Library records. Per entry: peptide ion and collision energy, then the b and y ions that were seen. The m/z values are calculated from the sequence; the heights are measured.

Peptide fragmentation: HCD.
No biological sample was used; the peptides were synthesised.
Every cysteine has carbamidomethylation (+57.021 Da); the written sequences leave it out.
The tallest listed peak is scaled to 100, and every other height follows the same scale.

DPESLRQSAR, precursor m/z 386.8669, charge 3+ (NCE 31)
peak 167.098 / 1 "y3^2"
peak 175.119 / 10 "y1"
peak 213.087 / 4 "b2"
peak 246.156 / 3 "y2"
peak 309.178 / 7 "y5^2"
peak 333.188 / 6 "y3"
peak 342.130 / 1 "b3"
peak 365.720 / 9 "y6^2"
peak 409.236 / 56 "y7^2"
peak 461.247 / 9 "y4"
peak 473.757 / 100 "y8^2"
peak 522.283 / 16 "y9^2"

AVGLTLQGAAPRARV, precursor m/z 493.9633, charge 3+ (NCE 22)
peak 118.086 / 1 "y1"
peak 171.113 / 19 "b2"
peak 228.134 / 8 "b3"
peak 299.693 / 1 "y5^2"
peak 335.211 / 2 "y6^2"
peak 341.218 / 4 "b4"
peak 370.730 / 1 "y7^2"
peak 399.241 / 3 "y8^2"
peak 442.266 / 1 "b5"
peak 463.270 / 7 "y9^2"
peak 519.812 / 12 "y10^2"
peak 555.350 / 1 "b6"
peak 570.336 / 42 "y11^2"
peak 626.878 / 6 "y12^2"
peak 655.389 / 100 "y13^2"
peak 683.409 / 1 "b7"
peak 704.923 / 1 "y14^2"
peak 811.467 / 1 "b9"

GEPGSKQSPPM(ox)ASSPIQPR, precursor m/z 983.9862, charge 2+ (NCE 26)
peak 272.172 / 9 "y2"
peak 400.230 / 2 "y3"
peak 428.178 / 2 "b5"
peak 610.367 / 6 "y5"
peak 684.331 / 9 "b7"
peak 770.401 / 3 "y14^2"
peak 771.363 / 15 "b8"
peak 890.954 / 100 "y17^2"
peak 1196.609 / 27 "y11"
peak 1283.641 / 13 "y12"
peak 1357.605 / 2 "b14"
peak 1411.700 / 9 "y13"

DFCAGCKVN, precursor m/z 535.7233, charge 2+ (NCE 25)
peak 133.061 / 54 "y1"
peak 232.129 / 7 "y2"
peak 263.103 / 31 "b2"
peak 360.224 / 10 "y3"
peak 404.676 / 100 "y7^2"
peak 420.162 / 8 "b7^2"
peak 423.133 / 46 "b3"
peak 469.697 / 3 "b8^2"
peak 478.210 / 8 "y8^2"
peak 494.170 / 9 "b4"
peak 520.255 / 13 "y4"
peak 551.192 / 4 "b5"
peak 577.276 / 78 "y5"
peak 648.313 / 86 "y6"
peak 711.223 / 9 "b6"
peak 808.344 / 58 "y7"
peak 839.317 / 12 "b7"
peak 938.386 / 39 "b8"

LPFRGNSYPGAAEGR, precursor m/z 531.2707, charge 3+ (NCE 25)
peak 175.119 / 1 "y1"
peak 211.144 / 1 "b2"
peak 232.140 / 3 "y2"
peak 329.169 / 98 "y7^2"
peak 361.183 / 2 "y3"
peak 386.709 / 7 "b7^2"
peak 410.701 / 3 "y8^2"
peak 432.220 / 6 "y4"
peak 468.240 / 10 "b8^2"
peak 503.257 / 6 "y5"
peak 516.767 / 2 "b9^2"
peak 545.277 / 2 "b10^2"
peak 560.279 / 23 "y6"
peak 580.796 / 2 "b11^2"
peak 657.331 / 100 "y7"
peak 685.378 / 2 "b6"
peak 691.334 / 8 "y13^2"
peak 739.860 / 17 "y14^2"
peak 772.410 / 16 "b7"
peak 820.395 / 1 "y8"
peak 935.473 / 45 "b8"

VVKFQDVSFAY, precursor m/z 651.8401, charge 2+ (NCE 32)
peak 182.081 / 100 "y1"
peak 199.144 / 13 "b2"
peak 253.118 / 59 "y2"
peak 327.239 / 3 "b3"
peak 359.200 / 4 "b6^2"
peak 400.187 / 3 "y3"
peak 408.734 / 2 "b7^2"
peak 452.250 / 6 "b8^2"
peak 474.307 / 8 "b4"
peak 487.219 / 1 "y4"
peak 525.785 / 1 "b9^2"
peak 602.366 / 7 "b5"
peak 717.393 / 16 "b6"
peak 816.461 / 9 "b7"
peak 903.493 / 19 "b8"
peak 1050.562 / 5 "b9"
peak 1104.536 / 6 "y9"
peak 1121.599 / 2 "b10"
peak 1203.604 / 1 "y10"

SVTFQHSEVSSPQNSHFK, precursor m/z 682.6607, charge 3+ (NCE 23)
peak 147.113 / 3 "y1"
peak 187.108 / 26 "b2"
peak 288.155 / 8 "b3"
peak 294.181 / 8 "y2"
peak 394.190 / 1 "b7^2"
peak 429.217 / 69 "y7^2"
peak 431.240 / 1 "y3"
peak 458.712 / 5 "b8^2"
peak 472.733 / 21 "y8^2"
peak 508.246 / 9 "b9^2"
peak 516.249 / 16 "y9^2"
peak 518.272 / 3 "y4"
peak 551.762 / 8 "b10^2"
peak 565.783 / 8 "y10^2"
peak 595.278 / 7 "b11^2"
peak 632.315 / 6 "y5"
peak 673.820 / 9 "y12^2"
peak 700.341 / 1 "b6"
peak 707.833 / 2 "b13^2"
peak 742.350 / 12 "y13^2"
peak 760.374 / 4 "y6"
peak 764.855 / 1 "b14^2"
peak 806.379 / 7 "y14^2"
peak 857.426 / 52 "y7"
peak 876.900 / 6 "b16^2"
peak 879.913 / 19 "y15^2"
peak 916.416 / 17 "b8"
peak 930.437 / 100 "y16^2"
peak 944.458 / 10 "y8"
peak 950.435 / 5 "b17^2"
peak 1015.484 / 12 "b9"
peak 1031.490 / 14 "y9"
peak 1102.516 / 7 "b10"
peak 1130.559 / 1 "y10"
peak 1189.548 / 10 "b11"

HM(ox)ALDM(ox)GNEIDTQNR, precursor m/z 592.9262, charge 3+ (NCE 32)
peak 175.119 / 16 "y1"
peak 285.102 / 9 "b2"
peak 289.162 / 8 "y2"
peak 356.139 / 10 "b3"
peak 366.146 / 18 "b6^2"
peak 417.220 / 13 "y3"
peak 451.678 / 9 "b8^2"
peak 469.223 / 18 "b4"
peak 516.200 / 12 "b9^2"
peak 518.268 / 42 "y4"
peak 584.250 / 32 "b5"
peak 633.295 / 100 "y5"
peak 731.285 / 18 "b6"
peak 746.379 / 38 "y6"
peak 788.307 / 8 "b7"
peak 875.422 / 23 "y7"
peak 902.349 / 8 "b8"
peak 1031.392 / 21 "b9"
peak 1046.486 / 5 "y9"

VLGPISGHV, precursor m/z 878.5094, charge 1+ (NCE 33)
peak 213.160 / 5 "b2"
peak 255.145 / 86 "y2"
peak 270.181 / 11 "b3"
peak 312.167 / 49 "y3"
peak 367.234 / 7 "b4"
peak 399.199 / 91 "y4"
peak 480.318 / 4 "b5"
peak 512.283 / 5 "y5"
peak 609.336 / 44 "y6"
peak 624.372 / 11 "b7"
peak 666.357 / 100 "y7"
peak 761.430 / 42 "b8"
peak 779.441 / 35 "y8"

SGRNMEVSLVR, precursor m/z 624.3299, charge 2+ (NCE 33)
peak 145.061 / 5 "b2"
peak 175.119 / 100 "y1"
peak 274.187 / 9 "y2"
peak 301.162 / 18 "b3"
peak 387.271 / 5 "y3"
peak 387.682 / 3 "b7^2"
peak 415.205 / 7 "b4"
peak 431.198 / 7 "b8^2"
peak 474.303 / 19 "y4"
peak 487.740 / 3 "b9^2"
peak 552.303 / 7 "y9^2"
peak 573.372 / 35 "y5"
peak 675.288 / 25 "b6"
peak 702.414 / 28 "y6"
peak 774.356 / 9 "b7"
peak 833.455 / 20 "y7"
peak 861.388 / 30 "b8"
peak 947.498 / 36 "y8"
peak 974.472 / 37 "b9"
peak 1073.541 / 27 "b10"